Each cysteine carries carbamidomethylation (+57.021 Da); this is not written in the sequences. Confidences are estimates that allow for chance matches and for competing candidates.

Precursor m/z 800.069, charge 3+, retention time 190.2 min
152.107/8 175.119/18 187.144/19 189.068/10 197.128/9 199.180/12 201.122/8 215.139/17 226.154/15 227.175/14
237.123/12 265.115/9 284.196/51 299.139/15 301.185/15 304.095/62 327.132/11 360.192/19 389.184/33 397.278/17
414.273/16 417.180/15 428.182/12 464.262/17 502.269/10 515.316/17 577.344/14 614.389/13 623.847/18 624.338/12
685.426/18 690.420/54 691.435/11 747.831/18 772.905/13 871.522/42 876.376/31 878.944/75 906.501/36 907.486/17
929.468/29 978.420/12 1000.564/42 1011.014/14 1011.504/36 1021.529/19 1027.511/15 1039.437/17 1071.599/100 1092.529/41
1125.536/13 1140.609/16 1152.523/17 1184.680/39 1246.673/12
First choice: LTYYTPDYIPKDTDLLAAFR with a sodium ion in place of a proton (+21.982 Da) (unlocalised)
Probability correct: 90%
Other contenders: none
Precursor neutral mass: 2397.185 Da
Peak annotations:
152.107/8 [?] 175.119/18 [y1] 187.144/19 [a2] 189.068/10 [?] 197.128/9 [b2-H2O] 199.180/12 [?] 201.122/8 [?] 215.139/17 [b2] 226.154/15 [?] 227.175/14 [?]
237.123/12 [?] 265.115/9 [?] 284.196/51 [?] 299.139/15 [?] 301.185/15 [?] 304.095/62 [?] 327.132/11 [?] 360.192/19 [b3-H2O] 389.184/33 [?] 397.278/17 [?]
414.273/16 [?] 417.180/15 [?] 428.182/12 [int(TYY)] 464.262/17 [y4] 502.269/10 [y9-H2O(2+)] 515.316/17 [?] 577.344/14 [y5] 614.389/13 [?] 623.847/18 [y11(2+)] 624.338/12 [?]
685.426/18 [?] 690.420/54 [y6] 691.435/11 [?] 747.831/18 [?] 772.905/13 [?] 871.522/42 [?] 876.376/31 [b7] 878.944/75 [y15(2+)] 906.501/36 [y8] 907.486/17 [?]
929.468/29 [y16(2+)] 978.420/12 [?] 1000.564/42 [?] 1011.014/14 [y17(2+)] 1011.504/36 [?] 1021.529/19 [y9] 1027.511/15 [?] 1039.437/17 [b8] 1071.599/100 [?] 1092.529/41 [y18(2+)]
1125.536/13 [?] 1140.609/16 [?] 1152.523/17 [b9] 1184.680/39 [?] 1246.673/12 [y11]

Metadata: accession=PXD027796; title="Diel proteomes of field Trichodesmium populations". The sample: organism: Trichodesmium; material: colonies of mixed morphology; setting: open ocean surface, subtropical Atlantic; extract: SDS protein extract, tryptic digest. Digestion was done with trypsin. Data acquired on Q Exactive HF.